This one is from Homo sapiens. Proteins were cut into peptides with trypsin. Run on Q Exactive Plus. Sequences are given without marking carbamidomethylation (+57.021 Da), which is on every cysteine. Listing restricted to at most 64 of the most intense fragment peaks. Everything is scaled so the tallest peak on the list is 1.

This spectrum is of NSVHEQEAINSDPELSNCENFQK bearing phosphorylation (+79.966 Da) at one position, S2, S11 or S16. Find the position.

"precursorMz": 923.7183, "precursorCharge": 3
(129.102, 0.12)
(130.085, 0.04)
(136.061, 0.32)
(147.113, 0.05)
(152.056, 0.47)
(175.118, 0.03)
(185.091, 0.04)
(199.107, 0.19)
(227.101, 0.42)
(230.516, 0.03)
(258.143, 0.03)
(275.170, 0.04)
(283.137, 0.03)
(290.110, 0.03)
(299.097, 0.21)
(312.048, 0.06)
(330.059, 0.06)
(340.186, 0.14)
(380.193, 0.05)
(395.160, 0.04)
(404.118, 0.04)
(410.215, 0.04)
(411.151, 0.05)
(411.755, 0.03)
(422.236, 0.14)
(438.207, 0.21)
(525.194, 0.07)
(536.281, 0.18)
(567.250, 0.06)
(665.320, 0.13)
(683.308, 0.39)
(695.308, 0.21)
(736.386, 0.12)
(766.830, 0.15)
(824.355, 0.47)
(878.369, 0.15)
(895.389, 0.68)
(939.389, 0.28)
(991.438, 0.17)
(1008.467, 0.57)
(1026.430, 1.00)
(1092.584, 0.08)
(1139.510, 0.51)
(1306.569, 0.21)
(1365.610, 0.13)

Modified at S11: NSVHEQEAINS[Phospho]DPELSNCENFQK. Fits S11, not S16: y11++ at 683.308, y8+ at 1026.430 and y9+ at 1139.510. When tested against b7+ at 824.355, b8+ at 895.389 and b9+ at 1008.467, the placement at S11 holds and the placement at S2 does not.

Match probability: 0.99
Explained peaks: y1-H2O+ (129.102), y1-NH3+ (130.085), y1+ (147.113), int PE-CO (199.107), int PE (227.101), y2-NH3+ (258.143), y2+ (275.170), b3-H2O+ (283.137), int PEL (340.186), a4+ (410.215), y3+ (422.236), b4+ (438.207), y4+ (536.281), b5+ (567.250), y5+ (665.320), y11++ (683.308), b6+ (695.308), b14-H3PO4++ (766.830), b7+ (824.355), b8-NH3+ (878.369), b8+ (895.389), y7+ (939.389), b9-NH3+ (991.438), b9+ (1008.467), y8+ (1026.430), y9+ (1139.510), b12-H3PO4+ (1306.569), y11+ (1365.610)